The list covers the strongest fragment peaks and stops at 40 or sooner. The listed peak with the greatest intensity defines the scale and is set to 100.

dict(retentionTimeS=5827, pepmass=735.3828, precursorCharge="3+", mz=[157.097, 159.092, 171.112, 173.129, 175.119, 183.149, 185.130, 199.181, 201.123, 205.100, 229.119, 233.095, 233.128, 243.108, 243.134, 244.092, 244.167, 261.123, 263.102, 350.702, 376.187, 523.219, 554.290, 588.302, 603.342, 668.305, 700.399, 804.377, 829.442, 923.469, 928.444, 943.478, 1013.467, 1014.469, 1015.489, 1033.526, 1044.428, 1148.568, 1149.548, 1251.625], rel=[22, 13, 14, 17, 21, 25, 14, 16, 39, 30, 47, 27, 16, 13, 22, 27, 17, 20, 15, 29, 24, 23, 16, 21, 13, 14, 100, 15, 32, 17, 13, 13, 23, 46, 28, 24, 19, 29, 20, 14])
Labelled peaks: 205.10 -> a2, 233.10 -> b2, 350.70 -> y6^2+, 554.29 -> internal PTQNI, 588.30 -> b5, 603.34 -> y5, 700.40 -> y6, 829.44 -> y7, 943.48 -> b8, 1033.53 -> y9, 1148.57 -> y10
Peptide candidates:
* TMLELLNQLDGFEPTQNIK | 90%
Precursor error: +3.2 ppm
Share of listed intensity explained: 35%
Cleavages seen: 8 of 18
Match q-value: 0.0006
Protein: AAA+ ATPase domain-containing protein (Esi_0031_0072, D8LKV9)
Neutral mass: 2203.127 Da

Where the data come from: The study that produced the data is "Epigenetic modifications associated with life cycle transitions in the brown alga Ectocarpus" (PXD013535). Species sampled: Ectocarpus siliculosus. Recorded for this sample: strain: Ec32; material: histones from isolated nuclei; extract: acid-extracted histones, SDS-PAGE gel band, protease digest. enzyme=trypsin. Run on Q Exactive HF-X, fragmented with HCD.